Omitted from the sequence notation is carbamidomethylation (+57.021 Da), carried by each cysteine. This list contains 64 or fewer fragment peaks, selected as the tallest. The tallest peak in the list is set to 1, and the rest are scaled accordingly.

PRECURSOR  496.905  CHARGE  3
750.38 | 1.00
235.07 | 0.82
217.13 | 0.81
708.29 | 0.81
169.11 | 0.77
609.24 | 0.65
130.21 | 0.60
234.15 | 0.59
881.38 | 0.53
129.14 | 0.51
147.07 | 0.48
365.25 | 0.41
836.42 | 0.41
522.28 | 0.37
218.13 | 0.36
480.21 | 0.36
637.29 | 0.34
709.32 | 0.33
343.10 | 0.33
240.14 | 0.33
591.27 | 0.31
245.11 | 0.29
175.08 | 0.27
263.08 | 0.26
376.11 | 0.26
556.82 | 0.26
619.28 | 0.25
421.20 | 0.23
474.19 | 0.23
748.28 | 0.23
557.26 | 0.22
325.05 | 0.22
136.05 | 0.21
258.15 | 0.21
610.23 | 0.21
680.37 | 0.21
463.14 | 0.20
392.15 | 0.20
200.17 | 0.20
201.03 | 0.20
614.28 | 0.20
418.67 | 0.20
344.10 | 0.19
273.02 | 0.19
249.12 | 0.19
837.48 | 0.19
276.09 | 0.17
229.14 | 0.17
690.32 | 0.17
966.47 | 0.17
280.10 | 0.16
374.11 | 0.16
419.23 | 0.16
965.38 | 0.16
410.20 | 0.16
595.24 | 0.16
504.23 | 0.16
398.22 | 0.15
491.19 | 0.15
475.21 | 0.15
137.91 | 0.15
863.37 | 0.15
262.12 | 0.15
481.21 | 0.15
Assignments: y(1) 147.07 | y(2) 218.13 | y(3) 365.25 | y(4) 480.21 | y(5) 609.24 | y(6) 708.29 | y(7) 836.42 | y(7)^2 418.67 | y(8) 965.38 | y(9)^2 556.82 | y(10)^2 614.28 | b(2) 262.12 | y(1)-H2O 129.14 | y(6)-H2O 690.32 | b(2)-NH3 245.11 | a(2) 234.15 | precursor-H2O^3 491.19 | y(4)+i 481.21 | y(5)+i 610.23 | y(6)+i 709.32 | y(7)+i 837.48
Proposed sequence: NFDFEKVEDFAK
Confidence: almost certain, 99%
Also possible: none
PTMs: none | Formula: C69H97N15O22 | Bond coverage: 10 of 11 | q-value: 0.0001 | Protein: Putative phosphoribosylaminoimidazole carboxylase catalytic subunit (Tery_4722, Q10VP0) | Position in protein: 29-40 | Organism: Trichodesmium erythraeum | Observed mass: 1487.693 Da | Residues the ladder does not order: N1-F2

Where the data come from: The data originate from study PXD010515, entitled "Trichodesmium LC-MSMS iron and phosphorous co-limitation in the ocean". The sample originates from Trichodesmium erythraeum IMS101. Sample conditions: strain: IMS101. The protease here was trypsin. What were the spectra measured on? Orbitrap Fusion. Fragment masses are of low resolution, good to about 0.5 m/z.